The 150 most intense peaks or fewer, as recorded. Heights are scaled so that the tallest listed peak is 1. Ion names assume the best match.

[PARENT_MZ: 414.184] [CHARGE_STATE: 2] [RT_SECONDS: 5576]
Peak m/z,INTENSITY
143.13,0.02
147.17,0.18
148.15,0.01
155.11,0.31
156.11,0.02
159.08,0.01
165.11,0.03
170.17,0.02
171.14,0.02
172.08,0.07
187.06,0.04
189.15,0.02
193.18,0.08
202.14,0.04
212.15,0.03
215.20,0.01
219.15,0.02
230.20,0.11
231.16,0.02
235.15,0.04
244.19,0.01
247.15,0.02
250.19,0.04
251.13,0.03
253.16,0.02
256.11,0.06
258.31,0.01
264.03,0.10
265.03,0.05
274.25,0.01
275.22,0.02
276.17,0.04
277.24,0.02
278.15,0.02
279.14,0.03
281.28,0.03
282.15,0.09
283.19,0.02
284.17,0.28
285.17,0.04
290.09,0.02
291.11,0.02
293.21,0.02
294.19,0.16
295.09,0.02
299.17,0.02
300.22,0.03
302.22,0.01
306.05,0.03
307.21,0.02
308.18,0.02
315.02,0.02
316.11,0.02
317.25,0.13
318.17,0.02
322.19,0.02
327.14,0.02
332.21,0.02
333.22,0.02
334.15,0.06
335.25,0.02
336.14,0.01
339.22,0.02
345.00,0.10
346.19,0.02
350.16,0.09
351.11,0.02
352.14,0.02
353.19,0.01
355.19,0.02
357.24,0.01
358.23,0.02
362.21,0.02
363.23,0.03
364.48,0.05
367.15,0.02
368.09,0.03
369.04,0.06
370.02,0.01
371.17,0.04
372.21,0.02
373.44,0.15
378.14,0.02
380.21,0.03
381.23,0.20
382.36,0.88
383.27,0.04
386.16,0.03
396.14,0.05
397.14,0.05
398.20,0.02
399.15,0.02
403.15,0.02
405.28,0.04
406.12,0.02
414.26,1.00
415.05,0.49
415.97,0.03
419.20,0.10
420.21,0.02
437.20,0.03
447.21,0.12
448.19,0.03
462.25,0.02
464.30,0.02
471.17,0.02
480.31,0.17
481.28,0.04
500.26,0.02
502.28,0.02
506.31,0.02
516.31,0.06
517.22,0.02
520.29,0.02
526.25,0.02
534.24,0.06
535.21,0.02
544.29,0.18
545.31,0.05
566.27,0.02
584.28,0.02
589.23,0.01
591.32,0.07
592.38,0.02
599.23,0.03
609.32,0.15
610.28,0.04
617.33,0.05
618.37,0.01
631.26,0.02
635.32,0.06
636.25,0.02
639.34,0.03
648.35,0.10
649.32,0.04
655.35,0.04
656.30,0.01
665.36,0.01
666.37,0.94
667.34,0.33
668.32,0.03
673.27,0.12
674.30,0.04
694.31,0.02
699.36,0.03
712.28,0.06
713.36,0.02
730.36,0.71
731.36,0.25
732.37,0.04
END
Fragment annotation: 147.17 = y1 | 155.11 = b2 | 284.17 = b3 | 294.19 = y2 | 363.23 = y3-H2O | 381.23 = y3 | 419.20 = a4 | 447.21 = b4 | 448.19 = b4 M+1 | 526.25 = y4-H2O | 534.24 = b5 | 535.21 = b5 M+1 | 544.29 = y4 | 545.31 = y4 M+1 | 655.35 = y5-H2O | 673.27 = y5 | 674.30 = y5 M+1 | 730.36 = y6 | 731.36 = y6 M+1
Best match: PGEYSM[+15.9949]K
Estimated confidence: firm, 99%
Other candidates: none
Modified residues: oxidation on M6
Chemical formula: C35H54N8O13S
Calculated monoisotopic mass: 826.3531 Da
Cleavages seen: 6 of 6
Measured neutral mass: 826.353 Da
Termini: one end was not made by the enzyme

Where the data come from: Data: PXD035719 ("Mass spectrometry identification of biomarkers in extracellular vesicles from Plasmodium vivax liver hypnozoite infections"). Sample details: material: plasma extracellular vesicles. Digestion of the proteins employed trypsin. Acquisition: HCD on Orbitrap Fusion Lumos. Fragment masses are of low resolution, good to about 0.5 m/z.